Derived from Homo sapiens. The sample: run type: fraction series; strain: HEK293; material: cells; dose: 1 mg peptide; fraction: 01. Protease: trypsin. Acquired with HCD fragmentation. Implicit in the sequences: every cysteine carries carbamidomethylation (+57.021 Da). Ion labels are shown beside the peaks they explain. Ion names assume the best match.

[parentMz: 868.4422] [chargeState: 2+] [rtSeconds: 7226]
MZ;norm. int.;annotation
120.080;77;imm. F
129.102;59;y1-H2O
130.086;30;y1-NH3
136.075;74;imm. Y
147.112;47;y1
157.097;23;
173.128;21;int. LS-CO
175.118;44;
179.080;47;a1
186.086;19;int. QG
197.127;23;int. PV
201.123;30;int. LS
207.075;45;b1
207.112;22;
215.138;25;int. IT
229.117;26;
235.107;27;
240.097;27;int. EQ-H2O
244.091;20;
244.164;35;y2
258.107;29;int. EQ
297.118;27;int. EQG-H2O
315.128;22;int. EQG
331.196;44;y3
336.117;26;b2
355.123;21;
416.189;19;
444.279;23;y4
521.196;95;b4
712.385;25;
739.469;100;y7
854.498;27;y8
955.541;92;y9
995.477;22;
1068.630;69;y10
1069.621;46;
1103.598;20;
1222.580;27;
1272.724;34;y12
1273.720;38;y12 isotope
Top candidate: [Carbamyl]-YEQGFITDPVVLSPK
Confidence in the match: 0.99
Molecular formula: C80H122N18O25; Theoretical neutral mass: 1734.8829 Da; Error: -7.5 ppm; Matched intensity: 78%; Protein: Inosine-5'-monophosphate dehydrogenase 2 (IMPDH2, P12268)